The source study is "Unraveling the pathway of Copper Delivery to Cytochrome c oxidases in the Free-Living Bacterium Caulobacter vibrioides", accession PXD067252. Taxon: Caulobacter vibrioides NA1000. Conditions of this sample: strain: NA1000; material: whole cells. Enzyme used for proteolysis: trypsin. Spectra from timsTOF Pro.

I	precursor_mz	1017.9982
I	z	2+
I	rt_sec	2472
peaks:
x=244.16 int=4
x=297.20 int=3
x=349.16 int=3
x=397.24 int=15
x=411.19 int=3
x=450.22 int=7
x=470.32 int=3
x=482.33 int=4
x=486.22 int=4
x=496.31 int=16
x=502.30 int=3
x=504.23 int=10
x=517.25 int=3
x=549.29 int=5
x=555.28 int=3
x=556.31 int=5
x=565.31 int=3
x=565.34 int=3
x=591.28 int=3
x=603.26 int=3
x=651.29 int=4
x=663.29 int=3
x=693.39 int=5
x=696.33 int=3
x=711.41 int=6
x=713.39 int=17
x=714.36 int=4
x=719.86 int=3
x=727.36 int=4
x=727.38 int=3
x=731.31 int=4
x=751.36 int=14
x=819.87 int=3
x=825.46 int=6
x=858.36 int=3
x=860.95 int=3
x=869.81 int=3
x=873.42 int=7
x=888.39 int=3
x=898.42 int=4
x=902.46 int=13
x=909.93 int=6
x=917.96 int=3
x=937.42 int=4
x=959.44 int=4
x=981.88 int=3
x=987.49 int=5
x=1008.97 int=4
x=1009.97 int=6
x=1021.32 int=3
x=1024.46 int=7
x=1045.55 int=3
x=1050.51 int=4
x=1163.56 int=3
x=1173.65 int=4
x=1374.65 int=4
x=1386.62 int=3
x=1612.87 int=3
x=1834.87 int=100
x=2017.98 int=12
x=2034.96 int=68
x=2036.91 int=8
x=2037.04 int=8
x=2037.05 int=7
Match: SLPVVSQNWSWSDVTSDK 0.99
Theoretical neutral mass: 2033.9694 Da
Mass error: +6.1 ppm
Bonds covered: 10 of 17
Protein: peptidylprolyl isomerase (CCNA_01654, A0A0H3C747)
Position in protein: 140-157
Species: Caulobacter vibrioides
Stretches of unproven order: S1-L2, P3-V4, S6-Q7, S12-D13, T15-K18
Explained peaks:
450.22 → y4
549.29 → y5 +V
751.36 → y7 +SD
937.42 → y8 +W
1024.46 → y9 +S
819.87 → y14^2
1834.87 → y16 +PV
397.24 → b4
496.31 → b5 +V
711.41 → b7 +SQ
825.46 → b8 +N
565.34 → b6-18
693.39 → b7-18
1008.97 → parent-18^2